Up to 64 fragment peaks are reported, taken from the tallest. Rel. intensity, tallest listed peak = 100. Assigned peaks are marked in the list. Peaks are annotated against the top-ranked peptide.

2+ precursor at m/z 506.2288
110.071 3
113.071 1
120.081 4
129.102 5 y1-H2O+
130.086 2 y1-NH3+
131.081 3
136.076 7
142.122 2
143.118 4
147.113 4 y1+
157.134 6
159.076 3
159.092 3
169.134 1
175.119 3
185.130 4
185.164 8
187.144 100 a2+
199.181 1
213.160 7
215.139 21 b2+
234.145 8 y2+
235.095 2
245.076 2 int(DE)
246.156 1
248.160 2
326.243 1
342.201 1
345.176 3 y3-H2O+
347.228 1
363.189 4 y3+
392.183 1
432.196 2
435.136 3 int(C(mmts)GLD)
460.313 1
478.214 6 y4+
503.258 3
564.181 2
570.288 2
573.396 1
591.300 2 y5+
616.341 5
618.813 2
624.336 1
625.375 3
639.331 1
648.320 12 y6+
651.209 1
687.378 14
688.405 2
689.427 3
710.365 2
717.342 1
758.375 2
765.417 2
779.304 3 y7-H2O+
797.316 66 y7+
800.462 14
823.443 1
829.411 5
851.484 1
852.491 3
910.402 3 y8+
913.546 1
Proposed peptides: {"TLC(mmts)GLDESK": "99%"}
PTMs: methylthio (MMTS) blocking on C3
Calculated monoisotopic mass: 1010.4413 Da
Precursor mass error: +1.8 ppm
Explained intensity: 63%
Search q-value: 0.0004

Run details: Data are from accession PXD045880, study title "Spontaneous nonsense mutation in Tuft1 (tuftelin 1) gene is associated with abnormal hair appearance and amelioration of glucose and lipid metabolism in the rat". organism=Rattus norvegicus. Conditions of this sample: strain: BXH6 recombinant inbred; material: liver; genotype: wild type. Digestion of the proteins employed trypsin. Fragmentation was carried out by HCD, with Orbitrap Exploris 480 as the instrument.